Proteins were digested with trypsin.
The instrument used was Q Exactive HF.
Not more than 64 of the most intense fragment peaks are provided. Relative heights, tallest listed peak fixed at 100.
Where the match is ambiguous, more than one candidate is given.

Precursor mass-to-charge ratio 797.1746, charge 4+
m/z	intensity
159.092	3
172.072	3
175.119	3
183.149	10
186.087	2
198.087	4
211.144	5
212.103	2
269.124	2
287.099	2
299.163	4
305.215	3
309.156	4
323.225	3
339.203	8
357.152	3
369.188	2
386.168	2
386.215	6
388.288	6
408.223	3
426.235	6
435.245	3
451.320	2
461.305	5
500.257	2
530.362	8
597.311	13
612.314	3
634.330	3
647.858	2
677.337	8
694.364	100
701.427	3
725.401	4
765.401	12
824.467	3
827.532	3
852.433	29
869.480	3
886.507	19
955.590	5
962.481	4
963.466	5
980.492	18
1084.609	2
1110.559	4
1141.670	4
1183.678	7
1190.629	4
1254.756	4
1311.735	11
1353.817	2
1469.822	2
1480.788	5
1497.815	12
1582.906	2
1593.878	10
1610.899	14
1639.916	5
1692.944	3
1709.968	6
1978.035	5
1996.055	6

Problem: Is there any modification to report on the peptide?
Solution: Reportable modification: yes; a TMTpro tag on K6.

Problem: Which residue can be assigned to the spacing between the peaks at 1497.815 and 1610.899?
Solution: The difference is 113.084, which corresponds to leucine or isoleucine (L/I), residue mass 113.084.

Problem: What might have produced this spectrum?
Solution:
#1 ANGNPK(tmtpro)PTVQWLVNGDPLQSAPPNPNR [high]

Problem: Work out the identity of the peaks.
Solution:
| m/z | ion |
|---|---|
| 694.364 | y(6) |
| 852.433 | y(8) |
| 886.507 | b(6) |
| 980.492 | y(9) |
| 1610.899 | b(12) |
| 597.311 | y(5) |
| 765.401 | y(7) |
| 1497.815 | b(11) |
| 1311.735 | b(10) |
| 1593.878 | b(12)-NH3 |
| 183.149 | PL-CO internal |
| 677.337 | y(6)-NH3 |
| 530.362 | PK(tmtpro) internal |
| 339.203 | PLQ internal |
| 1183.678 | b(9) |
| 1996.055 | b(16) |
| 386.215 | y(3) |
| 1709.968 | b(13) |
| 426.235 | PTVQ internal |
| 1480.788 | b(11)-NH3 |
| 211.144 | PL internal |
| 963.466 | y(9)-NH3 |
| 955.590 | PK(tmtpro)PTVQ internal |
| 1978.035 | b(16)-H2O |
| 962.481 | y(9)-H2O |
| 725.401 | PTVQWL internal |
| 1190.629 | y(11) |
| 299.163 | y(5)++ |
| 309.156 | PPN internal |
| 305.215 | whole tag |
| 869.480 | b(6)-NH3 |
| 159.092 | imm(W) |
| 1692.944 | b(13)-NH3 |
| 612.314 | PTVQW internal |
| 172.072 | NG internal |
| 701.427 | GNPK(tmtpro) internal |
| 357.152 | b(4) |
| 827.532 | PK(tmtpro)PTV internal |
| 175.119 | y(1) |
| 435.245 | b(6)-NH3++ |
| 287.099 | NGD internal |
| 269.124 | GNP internal |
| 647.858 | b(10)-NH3++ |
| 1582.906 | a(12) |
| 500.257 | y(4) |
| 369.188 | y(3)-NH3 |
| 186.087 | b(2) |
| 386.168 | VNGD internal |
| 1469.822 | a(11) |
| 1084.609 | b(8) |
| 212.103 | NP internal |

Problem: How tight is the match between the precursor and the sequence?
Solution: Theoretical m/z 797.1748; mass error -0.3 ppm.

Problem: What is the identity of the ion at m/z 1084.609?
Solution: The signal at m/z 1084.609 is annotated b(8): the first 8 residues (ANGNPKPT), charge 1+.

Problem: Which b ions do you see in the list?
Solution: b2, b4, b6, b8, b9, b10, b11, b12, b13 and b16.